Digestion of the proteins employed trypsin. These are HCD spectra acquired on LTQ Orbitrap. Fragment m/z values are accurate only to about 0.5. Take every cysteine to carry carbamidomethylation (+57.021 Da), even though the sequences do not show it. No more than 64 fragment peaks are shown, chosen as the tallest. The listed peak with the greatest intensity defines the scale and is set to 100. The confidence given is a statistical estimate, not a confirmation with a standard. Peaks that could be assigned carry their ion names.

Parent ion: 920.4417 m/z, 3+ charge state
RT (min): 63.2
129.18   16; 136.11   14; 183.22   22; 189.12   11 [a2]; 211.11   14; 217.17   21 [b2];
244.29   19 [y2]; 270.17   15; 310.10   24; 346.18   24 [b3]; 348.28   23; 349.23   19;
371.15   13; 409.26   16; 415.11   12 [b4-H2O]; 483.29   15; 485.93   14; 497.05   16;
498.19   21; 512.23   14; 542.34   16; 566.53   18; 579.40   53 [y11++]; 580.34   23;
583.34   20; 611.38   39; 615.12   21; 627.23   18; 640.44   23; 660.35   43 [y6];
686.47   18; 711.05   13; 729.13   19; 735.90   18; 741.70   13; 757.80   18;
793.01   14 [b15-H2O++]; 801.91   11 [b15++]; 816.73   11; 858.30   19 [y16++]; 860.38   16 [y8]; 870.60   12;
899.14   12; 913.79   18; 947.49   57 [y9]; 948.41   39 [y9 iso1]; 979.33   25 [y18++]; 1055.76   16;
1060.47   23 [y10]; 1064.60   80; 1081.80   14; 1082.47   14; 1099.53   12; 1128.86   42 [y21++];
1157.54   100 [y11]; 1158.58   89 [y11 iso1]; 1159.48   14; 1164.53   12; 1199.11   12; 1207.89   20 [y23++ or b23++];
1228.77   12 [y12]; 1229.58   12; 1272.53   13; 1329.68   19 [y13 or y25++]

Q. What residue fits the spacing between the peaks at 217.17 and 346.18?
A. Gap 129.01: glutamate (E), residue mass 129.04.

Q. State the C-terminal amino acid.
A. K, lysine.

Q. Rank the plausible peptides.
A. TDESAEGIELKEQTAPLSAEGEETPK (prob. 0.99)

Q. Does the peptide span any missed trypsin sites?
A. 1: after K11.